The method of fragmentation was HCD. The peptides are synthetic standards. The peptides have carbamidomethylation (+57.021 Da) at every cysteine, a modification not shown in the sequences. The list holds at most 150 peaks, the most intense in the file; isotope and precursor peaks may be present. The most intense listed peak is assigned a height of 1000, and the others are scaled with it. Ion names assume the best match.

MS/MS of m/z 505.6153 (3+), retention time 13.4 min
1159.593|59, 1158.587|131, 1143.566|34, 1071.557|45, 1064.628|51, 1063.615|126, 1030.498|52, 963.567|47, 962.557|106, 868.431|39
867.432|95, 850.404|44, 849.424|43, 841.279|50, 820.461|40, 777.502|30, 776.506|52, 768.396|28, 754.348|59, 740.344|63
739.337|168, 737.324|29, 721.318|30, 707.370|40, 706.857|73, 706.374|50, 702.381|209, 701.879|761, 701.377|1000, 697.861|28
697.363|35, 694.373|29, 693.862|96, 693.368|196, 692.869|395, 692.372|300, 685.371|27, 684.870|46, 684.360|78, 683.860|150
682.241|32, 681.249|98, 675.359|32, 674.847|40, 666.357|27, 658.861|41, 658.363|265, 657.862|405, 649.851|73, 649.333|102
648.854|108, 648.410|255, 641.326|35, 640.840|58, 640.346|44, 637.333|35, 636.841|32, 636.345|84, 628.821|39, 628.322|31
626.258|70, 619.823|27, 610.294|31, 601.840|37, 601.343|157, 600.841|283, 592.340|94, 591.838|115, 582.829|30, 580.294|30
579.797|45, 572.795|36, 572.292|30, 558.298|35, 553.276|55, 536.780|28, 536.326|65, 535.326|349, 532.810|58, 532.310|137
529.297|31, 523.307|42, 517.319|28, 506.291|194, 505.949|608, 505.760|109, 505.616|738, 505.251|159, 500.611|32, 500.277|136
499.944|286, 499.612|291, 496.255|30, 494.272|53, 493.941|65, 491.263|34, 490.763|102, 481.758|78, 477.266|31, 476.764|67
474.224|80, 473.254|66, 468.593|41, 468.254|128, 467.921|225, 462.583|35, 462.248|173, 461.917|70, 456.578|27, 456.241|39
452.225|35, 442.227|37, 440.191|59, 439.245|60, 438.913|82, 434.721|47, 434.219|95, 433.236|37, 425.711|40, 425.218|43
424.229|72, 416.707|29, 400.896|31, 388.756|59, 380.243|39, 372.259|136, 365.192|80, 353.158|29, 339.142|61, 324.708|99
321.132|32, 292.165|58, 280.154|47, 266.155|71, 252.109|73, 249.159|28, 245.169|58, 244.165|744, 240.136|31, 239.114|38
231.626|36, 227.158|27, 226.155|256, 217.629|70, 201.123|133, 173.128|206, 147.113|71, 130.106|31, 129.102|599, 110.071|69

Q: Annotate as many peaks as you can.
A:
y1 +K	147.113
y2 +P	244.165
y3 +K	372.259
y4 +Y	535.326
y5 +L	648.410
y5^2+	324.708
y6 +K	776.506
y6^2+	388.756
y9 +TGE	1063.615
y9^2+	532.310
y10^2+ +H	600.841
y10^3+	400.896
y11^2+ +N	657.862
y11^3+	438.913
y12^2+ +S	701.377
y12^3+	467.921
b2 +LS	201.123
b4 +NH	452.225
b5 +T	553.276
b6 +G	610.294
b7 +E	739.337
b8 +K	867.432
b8^2+	434.219
b9^2+ +L	490.763
b10^2+ +Y	572.292
b11^2+ +K	636.345
y1-H2O	129.102
y2-H2O	226.155
y6-NH3^2+	380.243
y9-H2O^2+	523.307
y10-H2O^2+	591.838
y11-H2O^2+	648.854
y12-H2O^2+	692.372
y12-NH3^2+	692.869
b8-H2O	849.424
b8-NH3	850.404
b8-H2O^2+	425.218
b8-NH3^2+	425.711
b9-H2O^2+	481.758
a2	173.128
a4	424.229
prec-H2O^3+	499.612
prec^3+	505.616
int HT	239.114
int NH	252.109
int YK	292.165
int SNH-H2O	321.132
int SNH	339.142
int NHT	353.158
int SNHT	440.191
imm. H	110.071
y1-H2O isotope	130.106
y2-H2O isotope	227.158
y2 isotope	245.169
b8^2+ isotope	434.721
y11^3+ isotope	439.245
y12^3+ isotope	468.254
y12^3+ 2nd isotope	468.593
b9^2+ isotope	491.263
prec-H2O^3+ isotope	499.944
prec-H2O^3+ 2nd isotope	500.277
prec-H2O^3+ 3rd isotope	500.611
prec^3+ isotope	505.949
y9^2+ isotope	532.810
y4 isotope	536.326
b10^2+ isotope	572.795
y10-H2O^2+ isotope	592.340
y10^2+ isotope	601.343
y10^2+ 2nd isotope	601.840
b11^2+ isotope	636.841
y11^2+ isotope	658.363
y11^2+ 2nd isotope	658.861
y12-NH3^2+ isotope	693.368
y12^2+ isotope	701.879
y12^2+ 2nd isotope	702.381
b7 isotope	740.344
y6 isotope	777.502
b8 isotope	868.431
y9 isotope	1064.628

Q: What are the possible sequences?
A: LSNHTGEKLYKPK
Match confidence: 0.99